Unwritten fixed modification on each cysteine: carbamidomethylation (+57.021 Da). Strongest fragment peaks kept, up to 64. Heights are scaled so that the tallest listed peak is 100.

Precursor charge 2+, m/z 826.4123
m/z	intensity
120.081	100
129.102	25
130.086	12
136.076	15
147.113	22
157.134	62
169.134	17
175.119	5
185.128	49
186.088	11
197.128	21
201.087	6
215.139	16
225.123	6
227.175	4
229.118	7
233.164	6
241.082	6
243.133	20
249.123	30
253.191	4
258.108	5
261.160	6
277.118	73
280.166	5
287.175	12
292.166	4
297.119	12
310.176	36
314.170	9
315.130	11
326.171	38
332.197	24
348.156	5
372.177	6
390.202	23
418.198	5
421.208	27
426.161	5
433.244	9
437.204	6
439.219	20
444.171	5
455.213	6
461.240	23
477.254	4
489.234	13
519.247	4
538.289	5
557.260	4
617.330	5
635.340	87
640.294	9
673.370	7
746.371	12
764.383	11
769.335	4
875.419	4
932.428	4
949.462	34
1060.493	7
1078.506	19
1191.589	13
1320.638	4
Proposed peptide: AIFELEGQEPVEYK 99%
Modifications: none
Chemical formula: C76H114N16O25
Error: -2.5 ppm
Species: Treponema denticola
Labelled peaks:
* 120.081 = Imm-F
* 129.102 = y1-H2O
* 130.086 = y1-NH3
* 136.076 = Imm-Y
* 147.113 = y1
* 157.134 = a2
* 169.134 = internal-PV-CO
* 185.128 = b2
* 186.088 = internal-GQ
* 197.128 = internal-PV
* 215.139 = internal-EL-CO
* 225.123 = internal-EL-H2O
* 229.118 = internal-VE
* 233.164 = internal-IF-CO
* 243.133 = internal-EL
* 249.123 = internal-FE-CO
* 258.108 = internal-QE
* 261.160 = internal-IF
* 277.118 = internal-FE
* 292.166 = y2-H2O
* 297.119 = internal-EGQ-H2O
* 310.176 = y2
* 315.130 = internal-EGQ
* 326.171 = internal-EPV
* 332.197 = b3
* 372.177 = internal-ELE
* 390.202 = internal-IFE
* 421.208 = y3-H2O
* 433.244 = a4
* 439.219 = y3
* 444.171 = internal-EGQE
* 455.213 = internal-EPVE
* 461.240 = b4
* 489.234 = internal-PVEY
* 519.247 = internal-FELE
* 538.289 = y4
* 617.330 = y5-H2O
* 635.340 = y5
* 746.371 = y6-H2O
* 764.383 = y6
* 875.419 = y7-NH3
* 932.428 = y8-NH3
* 949.462 = y8
* 1060.493 = y9-H2O
* 1078.506 = y9
* 1191.589 = y10
* 1320.638 = y11

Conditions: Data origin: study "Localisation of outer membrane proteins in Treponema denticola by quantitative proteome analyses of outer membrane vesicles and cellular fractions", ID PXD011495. organism=Treponema denticola ATCC 35405. Recorded for this sample: strain: ATCC 35405. Proteins were proteolysed with trypsin. The mass spectrometer was Q Exactive.